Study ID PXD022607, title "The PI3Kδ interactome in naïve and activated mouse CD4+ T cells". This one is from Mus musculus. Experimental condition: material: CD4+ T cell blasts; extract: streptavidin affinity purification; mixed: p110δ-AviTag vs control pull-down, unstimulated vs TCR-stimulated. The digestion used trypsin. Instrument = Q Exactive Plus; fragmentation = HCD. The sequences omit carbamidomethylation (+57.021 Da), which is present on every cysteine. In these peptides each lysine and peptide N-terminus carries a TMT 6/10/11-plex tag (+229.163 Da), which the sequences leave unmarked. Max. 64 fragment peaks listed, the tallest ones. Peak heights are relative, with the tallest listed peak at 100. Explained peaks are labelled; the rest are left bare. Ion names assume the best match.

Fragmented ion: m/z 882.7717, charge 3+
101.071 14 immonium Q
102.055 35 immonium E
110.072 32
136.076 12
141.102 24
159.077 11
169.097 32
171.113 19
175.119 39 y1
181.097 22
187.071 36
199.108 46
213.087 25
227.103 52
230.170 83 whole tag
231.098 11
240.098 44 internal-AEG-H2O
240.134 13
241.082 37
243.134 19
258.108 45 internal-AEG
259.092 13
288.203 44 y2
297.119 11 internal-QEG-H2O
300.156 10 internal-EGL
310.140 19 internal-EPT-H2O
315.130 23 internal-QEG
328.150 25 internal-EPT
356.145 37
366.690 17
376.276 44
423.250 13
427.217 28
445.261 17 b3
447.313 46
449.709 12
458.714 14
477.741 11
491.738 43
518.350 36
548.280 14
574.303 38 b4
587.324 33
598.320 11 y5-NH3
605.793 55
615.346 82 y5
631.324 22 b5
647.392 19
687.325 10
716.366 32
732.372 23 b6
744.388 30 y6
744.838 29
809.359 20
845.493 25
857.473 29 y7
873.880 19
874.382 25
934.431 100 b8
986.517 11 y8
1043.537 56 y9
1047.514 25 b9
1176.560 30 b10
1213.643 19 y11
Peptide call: GSAEGTSDLEQEGLGEIEPTEIR, probability 90%
Mass error: +2.3 ppm; Matched intensity: 47%; Protein match: PHD and RING finger domain-containing protein 1 (Phrf1, A6H619); Organism: Mus musculus; Observed mass: 2645.293 Da; Order not shown by the fragments: G1-A3, S7-D8, Q11-E12, G13-L14, P19-E21